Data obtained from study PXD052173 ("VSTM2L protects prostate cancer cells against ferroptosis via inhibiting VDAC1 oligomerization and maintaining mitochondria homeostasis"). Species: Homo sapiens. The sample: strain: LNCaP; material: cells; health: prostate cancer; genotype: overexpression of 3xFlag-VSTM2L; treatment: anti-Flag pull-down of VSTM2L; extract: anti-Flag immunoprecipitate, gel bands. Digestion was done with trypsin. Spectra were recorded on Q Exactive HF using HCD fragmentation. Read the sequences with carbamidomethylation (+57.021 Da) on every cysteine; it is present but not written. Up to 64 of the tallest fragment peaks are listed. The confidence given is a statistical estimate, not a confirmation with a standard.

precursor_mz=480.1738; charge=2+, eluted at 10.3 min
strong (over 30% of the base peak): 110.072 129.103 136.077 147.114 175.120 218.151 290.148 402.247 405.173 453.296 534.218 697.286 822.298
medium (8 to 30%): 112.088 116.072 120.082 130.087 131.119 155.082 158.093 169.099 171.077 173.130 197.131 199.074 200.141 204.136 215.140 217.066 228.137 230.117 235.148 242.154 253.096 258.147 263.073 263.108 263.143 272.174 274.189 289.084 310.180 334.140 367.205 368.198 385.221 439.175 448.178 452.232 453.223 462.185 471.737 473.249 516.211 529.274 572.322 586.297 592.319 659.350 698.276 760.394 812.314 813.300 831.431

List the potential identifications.
M[+15.9949]DYEDDR [very strong]

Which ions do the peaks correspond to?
[(175.120, "y(1)"), (290.148, "y(2)"), (534.218, "y(4)"), (697.286, "y(5)"), (136.077, "immonium Y"), (405.173, "y(3)"), (199.074, "b(2)-CH4SO"), (812.314, "y(6)"), (448.178, "precursor-CH4SO++"), (158.093, "y(1)-NH3"), (263.073, "b(2)"), (516.211, "y(4)-H2O"), (112.088, "immonium R-NH3")]

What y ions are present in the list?
y1, y2, y3, y4, y5 and y6.

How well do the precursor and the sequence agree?
theoretical_mz=480.1742; error=-0.8 ppm.

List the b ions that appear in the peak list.
b2.

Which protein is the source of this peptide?
Matrin-3 (MATR3, P43243), residues 217 to 223.